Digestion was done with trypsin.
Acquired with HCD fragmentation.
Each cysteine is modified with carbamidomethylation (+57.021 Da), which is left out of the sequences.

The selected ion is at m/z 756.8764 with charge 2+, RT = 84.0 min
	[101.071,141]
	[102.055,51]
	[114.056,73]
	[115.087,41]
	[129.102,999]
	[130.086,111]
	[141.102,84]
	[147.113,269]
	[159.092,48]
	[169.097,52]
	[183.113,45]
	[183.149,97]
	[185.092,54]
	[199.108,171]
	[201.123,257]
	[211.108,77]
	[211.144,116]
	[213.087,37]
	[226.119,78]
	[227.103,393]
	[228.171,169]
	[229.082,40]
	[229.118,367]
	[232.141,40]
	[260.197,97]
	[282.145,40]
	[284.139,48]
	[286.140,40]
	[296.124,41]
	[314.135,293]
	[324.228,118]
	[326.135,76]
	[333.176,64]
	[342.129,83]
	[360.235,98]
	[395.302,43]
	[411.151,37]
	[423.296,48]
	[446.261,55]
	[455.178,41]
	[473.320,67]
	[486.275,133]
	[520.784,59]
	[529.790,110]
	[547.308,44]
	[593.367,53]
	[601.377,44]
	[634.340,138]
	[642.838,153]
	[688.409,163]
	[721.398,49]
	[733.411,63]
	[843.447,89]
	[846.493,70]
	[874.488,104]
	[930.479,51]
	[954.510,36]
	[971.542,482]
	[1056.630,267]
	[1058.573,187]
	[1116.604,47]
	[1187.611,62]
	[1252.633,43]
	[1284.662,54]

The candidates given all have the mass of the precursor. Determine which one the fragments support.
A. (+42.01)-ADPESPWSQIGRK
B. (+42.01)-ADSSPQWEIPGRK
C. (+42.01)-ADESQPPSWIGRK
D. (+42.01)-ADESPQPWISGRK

The answer is (+42.01)-ADPESPWSQIGRK, option A. Count of matched b and y ions: 17 for A, 6 for B, 7 for C and 8 for D.

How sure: 0.99
Annotated peaks: imm Q 101.07 | imm E 102.06 | b1 114.06 | y1-H2O 129.10 | y1-NH3 130.09 | y1 147.11 | imm W 159.09 | b2 229.08 | int(PES-H2O) 296.12 | int(PES) 314.14 | b3 326.14 | int(DPE) 342.13 | y3 360.24 | b4 455.18 | y4 473.32 | y8^2+ 486.28 | y9-H2O^2+ 520.78 | y9^2+ 529.79 | y5 601.38 | y11^2+ 642.84 | y6 688.41 | y7 874.49 | y8-NH3 954.51 | y8 971.54 | y9 1058.57 | y10 1187.61 | y11 1284.66
Looks chimeric with: EVVKPLLVSTLGEK [z=2] - b2 229.12 | y3 333.18 | y4 446.26 | y5 547.31 | y6 634.34 | y7 733.41 | y8 846.49 | y10 1056.63